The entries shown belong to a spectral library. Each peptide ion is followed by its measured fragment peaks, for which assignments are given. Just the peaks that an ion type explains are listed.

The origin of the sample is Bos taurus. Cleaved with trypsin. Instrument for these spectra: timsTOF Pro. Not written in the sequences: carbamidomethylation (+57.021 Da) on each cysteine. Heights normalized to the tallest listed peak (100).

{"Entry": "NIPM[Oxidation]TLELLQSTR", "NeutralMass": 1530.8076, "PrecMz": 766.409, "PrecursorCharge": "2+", "peaks": {"604.34": [4, "y5"], "643.84": [2, "y11-H2O²⁺"], "644.34": [2, "y11-H2O²⁺ isotope"], "717.42": [4, "y6"], "846.46": [5, "y7"], "959.54": [4, "y8"], "1060.60": [7, "y9"], "1304.68": [100, "y11"]}}
Match probability: 99%